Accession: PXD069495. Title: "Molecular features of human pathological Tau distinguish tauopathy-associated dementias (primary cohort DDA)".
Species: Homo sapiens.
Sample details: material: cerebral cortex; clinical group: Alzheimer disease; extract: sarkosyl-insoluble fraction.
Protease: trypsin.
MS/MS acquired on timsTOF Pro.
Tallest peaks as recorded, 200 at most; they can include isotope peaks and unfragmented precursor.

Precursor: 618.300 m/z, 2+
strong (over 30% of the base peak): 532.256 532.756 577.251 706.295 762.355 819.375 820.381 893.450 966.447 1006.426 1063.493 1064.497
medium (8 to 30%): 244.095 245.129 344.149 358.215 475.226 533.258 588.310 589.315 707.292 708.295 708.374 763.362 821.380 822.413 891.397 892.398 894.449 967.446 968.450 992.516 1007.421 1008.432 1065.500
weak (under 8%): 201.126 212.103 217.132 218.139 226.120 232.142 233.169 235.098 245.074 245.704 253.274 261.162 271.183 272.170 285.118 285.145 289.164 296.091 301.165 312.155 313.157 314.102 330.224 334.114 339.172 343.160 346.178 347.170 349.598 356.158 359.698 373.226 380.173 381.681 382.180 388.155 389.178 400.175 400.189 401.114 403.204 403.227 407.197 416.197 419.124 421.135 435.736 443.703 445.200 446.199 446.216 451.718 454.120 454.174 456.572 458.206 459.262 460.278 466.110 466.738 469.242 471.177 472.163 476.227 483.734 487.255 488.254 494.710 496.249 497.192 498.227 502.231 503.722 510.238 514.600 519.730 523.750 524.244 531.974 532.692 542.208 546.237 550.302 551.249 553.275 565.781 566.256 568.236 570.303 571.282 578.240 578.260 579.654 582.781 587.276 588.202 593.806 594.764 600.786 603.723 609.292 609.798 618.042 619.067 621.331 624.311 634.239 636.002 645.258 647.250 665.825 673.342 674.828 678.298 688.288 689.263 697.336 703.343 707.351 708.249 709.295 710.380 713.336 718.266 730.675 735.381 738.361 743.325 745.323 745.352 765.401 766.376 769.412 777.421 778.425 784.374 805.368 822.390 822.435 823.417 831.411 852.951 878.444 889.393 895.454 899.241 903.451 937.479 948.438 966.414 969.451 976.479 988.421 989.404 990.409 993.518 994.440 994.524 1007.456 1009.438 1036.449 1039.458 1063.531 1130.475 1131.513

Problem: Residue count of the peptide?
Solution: A total of 11 residues.

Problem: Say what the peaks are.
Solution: 232.142 y2+, 289.164 y3+, 403.204 y4+, 577.251 y5+, 706.295 y6+, 819.375 y7+, 966.447 y8+, 483.734 y8++, 1063.493 y9+, 532.256 y9++, 582.781 y10++, 688.288 y6-H2O+, 689.263 y6-NH3+, 948.438 y8-H2O+, 523.750 y9-NH3++, 609.292 p-H2O++, 217.132 int(PF-CO), 245.129 int(PF), 261.162 int(FI), 346.178 int(TPF), 358.215 int(PFI), 459.262 int(TPFI), 487.255 int(PFIE), 488.254 int(PFIE) isotope, 532.756 y9++ isotope, 533.258 y9++ 2nd isotope, 578.260 y5+ isotope, 707.292 y6+ isotope, 708.295 y6+ 2nd isotope, 709.295 y6+ 3rd isotope, 820.381 y7+ isotope, 821.380 y7+ 2nd isotope, 822.390 y7+ 3rd isotope, 967.446 y8+ isotope, 968.450 y8+ 2nd isotope, 969.451 y8+ 3rd isotope, 1064.497 y9+ isotope, 1065.500 y9+ 2nd isotope

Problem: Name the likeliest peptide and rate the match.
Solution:
  ATPFIEC[Propionamide]NGGR	0.99

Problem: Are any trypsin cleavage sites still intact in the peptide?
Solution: None present.

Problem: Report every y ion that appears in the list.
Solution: y2, y3, y4, y5, y6, y7, y8, y9 and y10.

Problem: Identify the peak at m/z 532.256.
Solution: The ion observed at m/z 532.256 is y9++. It represents the last 9 residues (PFIECNGGR), charge 2+.